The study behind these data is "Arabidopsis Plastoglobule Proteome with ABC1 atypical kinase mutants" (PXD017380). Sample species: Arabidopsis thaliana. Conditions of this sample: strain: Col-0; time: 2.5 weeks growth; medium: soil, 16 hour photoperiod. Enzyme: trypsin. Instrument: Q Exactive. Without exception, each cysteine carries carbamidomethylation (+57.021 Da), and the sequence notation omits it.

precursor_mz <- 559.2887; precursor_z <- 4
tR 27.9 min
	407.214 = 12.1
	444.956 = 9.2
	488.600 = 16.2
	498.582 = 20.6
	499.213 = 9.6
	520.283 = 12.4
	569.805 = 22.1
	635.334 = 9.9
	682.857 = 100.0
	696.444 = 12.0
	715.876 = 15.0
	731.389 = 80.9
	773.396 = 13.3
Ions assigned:
m/z 407.214: y3
m/z 520.283: y4
m/z 569.805: y9^2+
m/z 682.857: y11^2+
m/z 731.389: y12^2+
m/z 773.396: b8
Top candidate: ADSVSKNAPPEFQNTKLMTR
Estimated probability: 0.90
Modifications: none
Formula: C95H156N28O32S
Calculated monoisotopic mass: 2233.1161 Da
Protein match: Oxygen-evolving enhancer protein 1-1, chloroplastic (PSBO1, P23321)
Taxon: Arabidopsis thaliana